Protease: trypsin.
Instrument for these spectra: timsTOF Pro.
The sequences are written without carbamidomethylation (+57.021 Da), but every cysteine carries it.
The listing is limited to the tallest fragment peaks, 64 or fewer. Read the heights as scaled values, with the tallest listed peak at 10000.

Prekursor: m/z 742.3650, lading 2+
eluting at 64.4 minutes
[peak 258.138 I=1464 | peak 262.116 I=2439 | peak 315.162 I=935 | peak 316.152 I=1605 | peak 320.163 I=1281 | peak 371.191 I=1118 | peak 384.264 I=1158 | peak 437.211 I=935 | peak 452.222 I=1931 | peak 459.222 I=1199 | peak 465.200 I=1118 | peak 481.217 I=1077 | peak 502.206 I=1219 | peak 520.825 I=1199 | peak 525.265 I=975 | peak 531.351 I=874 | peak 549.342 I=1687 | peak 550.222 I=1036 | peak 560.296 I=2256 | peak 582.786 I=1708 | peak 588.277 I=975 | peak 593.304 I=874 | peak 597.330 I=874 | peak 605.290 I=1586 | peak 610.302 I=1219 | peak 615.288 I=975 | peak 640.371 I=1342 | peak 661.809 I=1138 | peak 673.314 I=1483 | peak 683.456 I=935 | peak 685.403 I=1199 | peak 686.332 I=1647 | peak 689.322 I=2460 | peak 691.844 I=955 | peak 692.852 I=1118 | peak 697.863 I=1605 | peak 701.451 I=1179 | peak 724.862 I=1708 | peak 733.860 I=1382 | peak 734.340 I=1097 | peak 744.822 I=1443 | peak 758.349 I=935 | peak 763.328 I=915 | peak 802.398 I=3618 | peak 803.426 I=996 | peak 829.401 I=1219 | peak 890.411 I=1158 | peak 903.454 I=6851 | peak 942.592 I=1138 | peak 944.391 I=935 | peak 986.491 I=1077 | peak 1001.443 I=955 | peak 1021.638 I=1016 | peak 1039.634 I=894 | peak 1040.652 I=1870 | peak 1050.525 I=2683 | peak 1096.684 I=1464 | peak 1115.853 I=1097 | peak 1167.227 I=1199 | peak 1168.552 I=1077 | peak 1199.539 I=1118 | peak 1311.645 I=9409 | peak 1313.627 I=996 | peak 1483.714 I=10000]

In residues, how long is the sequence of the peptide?
It has 12 residues.

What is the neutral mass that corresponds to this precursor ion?
The calculation (m/z − 1.00728) × 2 returns 1482.715 Da.

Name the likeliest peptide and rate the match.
{"TAFNFTLEHFEK": "99%"}

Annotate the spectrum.
320.163 b3 | 582.786 y9 2+ | 689.322 y5 | 691.844 y11 2+ | 733.860 precursor-NH3 2+ | 802.398 y6 | 903.454 y7 | 1050.525 y8 | 1311.645 y10 | 1483.714 precursor

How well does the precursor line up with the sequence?
Referenced to the computed m/z of 742.3644, the error is +0.8 ppm.

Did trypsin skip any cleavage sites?
Zero missed sites.

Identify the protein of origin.
Lipopolysaccharide export system permease protein (SAMN05444388_10323, A0A1M5KD51), residues 174 to 185 (other genes whose proteins hold it: 1).

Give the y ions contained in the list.
y5, y6, y7, y8, y9, y10 and y11.